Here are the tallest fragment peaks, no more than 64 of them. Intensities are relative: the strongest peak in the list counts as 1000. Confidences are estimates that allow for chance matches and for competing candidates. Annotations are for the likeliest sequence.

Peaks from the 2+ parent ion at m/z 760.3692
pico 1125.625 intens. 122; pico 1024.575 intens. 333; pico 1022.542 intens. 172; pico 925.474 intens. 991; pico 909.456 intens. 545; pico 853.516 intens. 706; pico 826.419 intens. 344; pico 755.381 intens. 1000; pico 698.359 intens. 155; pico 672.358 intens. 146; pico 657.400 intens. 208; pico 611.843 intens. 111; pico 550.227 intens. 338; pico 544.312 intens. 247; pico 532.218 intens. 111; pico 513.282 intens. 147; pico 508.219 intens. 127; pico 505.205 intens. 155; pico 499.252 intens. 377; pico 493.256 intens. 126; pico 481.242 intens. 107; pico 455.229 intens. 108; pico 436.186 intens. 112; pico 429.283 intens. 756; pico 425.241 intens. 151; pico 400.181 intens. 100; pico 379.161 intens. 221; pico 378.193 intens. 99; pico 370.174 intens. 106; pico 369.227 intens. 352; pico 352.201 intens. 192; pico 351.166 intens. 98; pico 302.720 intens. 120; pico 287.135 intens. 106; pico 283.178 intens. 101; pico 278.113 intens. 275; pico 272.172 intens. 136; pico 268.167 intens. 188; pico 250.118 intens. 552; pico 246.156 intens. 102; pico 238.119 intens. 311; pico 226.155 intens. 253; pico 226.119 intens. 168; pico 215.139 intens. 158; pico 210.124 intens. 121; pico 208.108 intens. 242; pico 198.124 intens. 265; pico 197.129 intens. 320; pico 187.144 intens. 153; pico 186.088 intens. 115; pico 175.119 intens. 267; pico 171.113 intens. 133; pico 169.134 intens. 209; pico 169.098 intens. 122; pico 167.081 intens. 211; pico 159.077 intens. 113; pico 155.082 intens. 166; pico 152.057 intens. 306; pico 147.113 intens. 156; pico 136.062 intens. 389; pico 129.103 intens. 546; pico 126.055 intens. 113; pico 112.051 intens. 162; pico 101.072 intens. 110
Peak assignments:
* 175.119 = y1+
* 186.088 = internal AGG
* 187.144 = a2+
* 197.129 = b2-H2O+
* 215.139 = b2+
* 268.167 = b3-H2O+
* 272.172 = y2+
* 287.135 = internal TAN
* 352.201 = y3-NH3+
* 369.227 = y3+
* 378.193 = y9++
* 455.229 = y11-H3PO4++
* 513.282 = y5+
* 698.359 = y8+
* 755.381 = y9+
* 826.419 = y10+
* 909.456 = y11-H3PO4+
* 1022.542 = y12-H3PO4+
Sequences that fit:
* LTANLT[+79.9663]AGGGAGSPPR (confidence 99%)
Modifications: phosphorylation on T6; Monoisotopic mass: 1518.7192 Da; Mass error: +3.1 ppm; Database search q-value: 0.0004; Protein's organism: Neurospora crassa; Neutral mass: 1518.724 Da; Order taken from the database: L1-T2, A3-T6, G9-A11, G12-S13

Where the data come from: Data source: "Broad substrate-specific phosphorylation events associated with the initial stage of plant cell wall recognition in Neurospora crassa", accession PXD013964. Sample organism: Neurospora crassa. Recorded for this sample: strain: FGSC 2489; genotype: wild type; medium: Vogel's salts, pre-grown on 2% sucrose; treatment: D-xylose; dose: 2 mM; time: 2 minute; extract: IMAC phosphopeptide enrichment. The proteins were cleaved with trypsin. Tandem mass spectra were obtained on Q Exactive.